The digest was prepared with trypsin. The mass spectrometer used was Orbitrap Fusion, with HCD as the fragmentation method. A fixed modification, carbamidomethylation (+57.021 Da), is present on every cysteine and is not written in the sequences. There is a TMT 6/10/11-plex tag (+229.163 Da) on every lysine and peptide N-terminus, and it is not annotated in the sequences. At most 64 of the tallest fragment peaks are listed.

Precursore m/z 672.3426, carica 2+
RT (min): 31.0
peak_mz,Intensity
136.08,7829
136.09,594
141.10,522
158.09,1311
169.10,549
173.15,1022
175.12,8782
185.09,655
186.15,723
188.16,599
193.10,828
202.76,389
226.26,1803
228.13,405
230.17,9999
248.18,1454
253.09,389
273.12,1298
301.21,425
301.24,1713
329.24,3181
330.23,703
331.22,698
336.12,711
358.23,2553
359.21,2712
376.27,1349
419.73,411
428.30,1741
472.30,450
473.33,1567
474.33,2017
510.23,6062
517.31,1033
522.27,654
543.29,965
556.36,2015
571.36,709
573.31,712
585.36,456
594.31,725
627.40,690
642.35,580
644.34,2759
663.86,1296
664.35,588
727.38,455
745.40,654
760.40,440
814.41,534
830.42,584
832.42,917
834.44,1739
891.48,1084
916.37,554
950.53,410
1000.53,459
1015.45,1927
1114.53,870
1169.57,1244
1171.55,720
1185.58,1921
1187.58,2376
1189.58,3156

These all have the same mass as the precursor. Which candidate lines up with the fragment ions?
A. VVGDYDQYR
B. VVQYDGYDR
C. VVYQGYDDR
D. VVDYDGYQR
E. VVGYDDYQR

Best fit: B

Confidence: near certain, 99%
Fragment annotation: y_1 +R at 175.12, y_4 +GYD at 510.23, y_7 +QYD at 916.37, y_8 +V at 1015.45, b_1 +V at 329.24, b_2 +V at 428.30, b_3 +Q at 556.36, b_5 +YD at 834.44, b_6 +G at 891.48, b_8 +YD at 1169.57, y_1-NH3 at 158.09, y_2-NH3 at 273.12, a_1 at 301.24, VQ internal at 228.13, YDG internal at 336.12, immonium Y at 136.08, cleaved tag at 230.17